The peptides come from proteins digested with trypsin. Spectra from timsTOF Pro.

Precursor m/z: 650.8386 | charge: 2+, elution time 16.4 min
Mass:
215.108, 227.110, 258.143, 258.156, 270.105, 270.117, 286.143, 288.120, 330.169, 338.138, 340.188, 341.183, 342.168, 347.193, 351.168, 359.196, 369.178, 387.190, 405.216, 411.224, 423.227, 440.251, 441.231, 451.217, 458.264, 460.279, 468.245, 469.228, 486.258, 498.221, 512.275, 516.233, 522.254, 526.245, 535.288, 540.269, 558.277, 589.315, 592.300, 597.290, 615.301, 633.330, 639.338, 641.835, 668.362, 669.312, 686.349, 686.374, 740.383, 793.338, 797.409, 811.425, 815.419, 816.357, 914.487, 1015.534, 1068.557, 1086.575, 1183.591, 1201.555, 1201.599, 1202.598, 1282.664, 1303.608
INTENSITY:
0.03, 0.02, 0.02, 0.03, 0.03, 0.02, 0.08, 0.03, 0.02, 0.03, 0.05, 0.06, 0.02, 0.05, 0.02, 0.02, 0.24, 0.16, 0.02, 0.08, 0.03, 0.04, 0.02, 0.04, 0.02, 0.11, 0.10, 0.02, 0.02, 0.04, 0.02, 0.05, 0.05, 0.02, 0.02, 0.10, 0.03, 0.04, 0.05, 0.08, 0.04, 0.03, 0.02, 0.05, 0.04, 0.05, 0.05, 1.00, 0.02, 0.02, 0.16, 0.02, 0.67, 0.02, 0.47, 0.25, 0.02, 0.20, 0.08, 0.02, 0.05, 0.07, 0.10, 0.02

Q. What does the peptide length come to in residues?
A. The peptide has 12 residues.

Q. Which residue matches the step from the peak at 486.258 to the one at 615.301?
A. A gap of 129.043 fits glutamate (E), residue mass 129.043.

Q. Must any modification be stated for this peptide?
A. None to report.

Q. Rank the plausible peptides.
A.
* VDATVEPELAEK (prob. 0.99)

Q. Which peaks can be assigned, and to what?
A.
mz,ion
258.14,a3
286.14,b3
288.12,internal DAT
330.17,y3-NH3
340.19,internal PEL
347.19,y3
359.20,a4
369.18,b4-H2O
387.19,b4
411.22,internal PELA
458.26,a5
460.28,y4
468.25,b5-H2O
469.23,internal EPEL
486.26,b5
540.27,internal PELAE
592.30,y11-H2O++
597.29,b6-H2O
615.30,b6
641.84,p-H2O++
668.36,y6-H2O
686.37,y6
797.41,y7-H2O
815.42,y7
914.49,y8
1015.53,y9
1068.56,y10-H2O
1086.58,y10
1183.59,y11-H2O
1201.60,y11
1202.60,y11 13C